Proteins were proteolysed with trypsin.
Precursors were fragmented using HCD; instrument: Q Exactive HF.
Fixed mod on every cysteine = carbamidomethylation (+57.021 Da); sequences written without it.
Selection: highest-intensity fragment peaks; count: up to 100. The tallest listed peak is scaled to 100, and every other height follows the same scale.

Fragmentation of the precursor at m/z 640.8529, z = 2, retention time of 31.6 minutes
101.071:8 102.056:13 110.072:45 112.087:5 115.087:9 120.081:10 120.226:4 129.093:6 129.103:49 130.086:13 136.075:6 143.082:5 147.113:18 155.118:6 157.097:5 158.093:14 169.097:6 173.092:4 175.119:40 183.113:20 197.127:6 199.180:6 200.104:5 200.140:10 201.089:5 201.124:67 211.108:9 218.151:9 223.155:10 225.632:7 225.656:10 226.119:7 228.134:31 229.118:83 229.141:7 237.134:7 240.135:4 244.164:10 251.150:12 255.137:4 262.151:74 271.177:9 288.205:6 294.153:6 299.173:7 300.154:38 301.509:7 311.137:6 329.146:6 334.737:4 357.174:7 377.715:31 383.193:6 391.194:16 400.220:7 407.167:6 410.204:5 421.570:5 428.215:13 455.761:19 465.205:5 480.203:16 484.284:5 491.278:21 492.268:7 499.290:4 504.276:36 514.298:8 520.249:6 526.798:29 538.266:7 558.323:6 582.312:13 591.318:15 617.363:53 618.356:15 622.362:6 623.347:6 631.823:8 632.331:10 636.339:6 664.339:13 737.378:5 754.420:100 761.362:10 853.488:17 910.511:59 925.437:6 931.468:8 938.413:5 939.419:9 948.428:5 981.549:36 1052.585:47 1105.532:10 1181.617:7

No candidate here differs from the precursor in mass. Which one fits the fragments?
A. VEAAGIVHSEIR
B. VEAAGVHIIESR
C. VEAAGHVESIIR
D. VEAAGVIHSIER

B
The b and y ions that match come to 15 for A, 20 for B, 16 for C and 16 for D.

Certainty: almost certain, 99%
Identified fragments: 175.119 y_1 +R | 262.151 y_2 +S | 391.194 y_3 +E | 504.276 y_4 +I | 617.363 y_5 +I | 754.420 y_6 +H | 377.715 y_6++ | 853.488 y_7 +V | 910.511 y_8 +G | 455.761 y_8++ | 981.549 y_9 +A | 491.278 y_9++ | 1052.585 y_10 +A | 526.798 y_10++ | 1181.617 y_11 +E | 591.318 y_11++ | 229.118 b_2 +VE | 300.154 b_3 +A | 428.215 b_5 +AG | 664.339 b_7 +VH | 158.093 y_1-NH3 | 582.312 y_11-H2O++ | 211.108 b_2-H2O | 410.204 b_5-H2O | 201.124 a_2 | 400.220 a_5 | 632.331 parent-NH3++ | 115.087 internal AA-CO | 129.103 internal GV-CO | 143.082 internal AA | 157.097 internal GV | 173.092 internal EA-CO | 200.104 internal AAG | 201.089 internal EA | 223.155 internal HI-CO | 228.134 internal AGV | 237.134 internal VH | 251.150 internal HI | 299.173 internal AAGV | 329.146 internal EAAG | 102.056 immonium E | 110.072 immonium H | 112.087 immonium R-NH3 | 229.141 internal AGV M+1